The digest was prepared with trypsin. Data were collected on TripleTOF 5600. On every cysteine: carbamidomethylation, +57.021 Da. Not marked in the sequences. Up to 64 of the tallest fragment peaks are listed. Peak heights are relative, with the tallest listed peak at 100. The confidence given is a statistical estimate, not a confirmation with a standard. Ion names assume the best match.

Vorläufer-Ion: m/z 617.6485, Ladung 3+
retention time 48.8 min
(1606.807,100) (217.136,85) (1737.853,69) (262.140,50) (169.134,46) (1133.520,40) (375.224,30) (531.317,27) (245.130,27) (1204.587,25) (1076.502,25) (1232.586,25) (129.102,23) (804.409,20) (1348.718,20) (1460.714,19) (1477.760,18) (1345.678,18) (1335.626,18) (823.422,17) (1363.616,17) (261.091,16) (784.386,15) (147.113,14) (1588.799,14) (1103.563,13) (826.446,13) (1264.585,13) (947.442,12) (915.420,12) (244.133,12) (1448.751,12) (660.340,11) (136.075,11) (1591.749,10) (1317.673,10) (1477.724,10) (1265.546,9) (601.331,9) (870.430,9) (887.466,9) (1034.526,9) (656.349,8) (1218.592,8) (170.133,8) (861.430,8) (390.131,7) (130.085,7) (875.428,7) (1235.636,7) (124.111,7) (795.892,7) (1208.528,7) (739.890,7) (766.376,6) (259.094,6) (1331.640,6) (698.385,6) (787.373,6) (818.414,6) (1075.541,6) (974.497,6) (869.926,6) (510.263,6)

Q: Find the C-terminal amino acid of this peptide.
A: Lysine, symbol K.

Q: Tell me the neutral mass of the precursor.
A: 1849.924 Da, the result of (m/z minus 1.00728) times 3.

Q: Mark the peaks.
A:
147.113 → y1
262.140 → y2
375.224 → y3
531.317 → y5
823.422 → y7
1235.636 → y10
1348.718 → y11
1477.760 → y12
1606.807 → y13
1737.853 → y14
245.130 → b2
129.102 → y1-H2O
130.085 → y1-NH3
244.133 → y2-H2O
1588.799 → y13-H2O
217.136 → a2
259.094 → internal EE
261.091 → internal ME
390.131 → internal MEE
136.075 → Imm-Y

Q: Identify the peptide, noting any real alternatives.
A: IMEEIRQQYEGVIDK (confidence 99%)

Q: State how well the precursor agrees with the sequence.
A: The theoretical value, m/z 617.6487, yields a relative error of -0.4 ppm.

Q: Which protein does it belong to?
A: IF rod domain-containing protein (LOC109047310, A0A8C2BDE3), residues 248 to 262.

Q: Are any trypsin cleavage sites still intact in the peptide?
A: 1 altogether: after R6.